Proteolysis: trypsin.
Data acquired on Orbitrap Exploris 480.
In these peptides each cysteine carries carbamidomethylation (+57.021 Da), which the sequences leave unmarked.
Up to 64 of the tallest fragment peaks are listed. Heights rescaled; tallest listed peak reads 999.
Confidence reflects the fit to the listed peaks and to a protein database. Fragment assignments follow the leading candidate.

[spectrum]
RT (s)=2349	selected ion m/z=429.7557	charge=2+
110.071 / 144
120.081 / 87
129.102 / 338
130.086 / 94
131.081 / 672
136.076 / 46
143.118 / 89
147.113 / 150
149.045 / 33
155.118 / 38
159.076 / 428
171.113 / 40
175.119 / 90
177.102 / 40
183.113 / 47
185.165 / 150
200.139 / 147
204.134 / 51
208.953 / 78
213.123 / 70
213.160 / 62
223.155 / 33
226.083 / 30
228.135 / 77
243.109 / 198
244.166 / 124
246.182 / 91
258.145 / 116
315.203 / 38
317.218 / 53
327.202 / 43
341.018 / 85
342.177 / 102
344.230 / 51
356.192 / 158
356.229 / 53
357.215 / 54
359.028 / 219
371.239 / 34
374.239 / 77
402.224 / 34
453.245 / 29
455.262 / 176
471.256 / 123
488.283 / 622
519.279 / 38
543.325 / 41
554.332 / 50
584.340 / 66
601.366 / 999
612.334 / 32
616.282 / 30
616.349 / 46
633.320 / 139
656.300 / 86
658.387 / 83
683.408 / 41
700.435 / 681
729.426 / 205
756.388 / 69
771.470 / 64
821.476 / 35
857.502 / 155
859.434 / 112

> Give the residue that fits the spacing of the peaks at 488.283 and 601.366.
A residue mass of 113.084, that of leucine or isoleucine (L/I), matches the observed gap of 113.083.

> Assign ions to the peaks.
y1	147.113
y2	246.182
y3	374.239
y4	488.283
y5	601.366
y6	700.435
y7	771.470
b2	159.076
b3	258.145
y1-H2O	129.102
y1-NH3	130.086
y3-H2O	356.229
y3-NH3	357.215
y4-NH3	471.256
y5-NH3	584.340
y6-NH3	683.408
a2	131.081
int AV-CO	143.118
int AV	171.113
int VI-CO	185.165
int IN-CO	200.139
int VI	213.160
int IN	228.135
int NQ	243.109
int VIN	327.202
int NQV	342.177
int INQ	356.192
int VINQ	455.262

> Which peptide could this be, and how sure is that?
SAVINQVK, 0.99

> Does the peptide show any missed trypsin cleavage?
Missed cleavages: none.

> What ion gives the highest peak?
That's y5 at m/z 601.366, in other words the last 5 residues (INQVK), charge 1+.

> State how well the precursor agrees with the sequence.
m/z calculated: 429.7558. Resulting error: -0.3 ppm.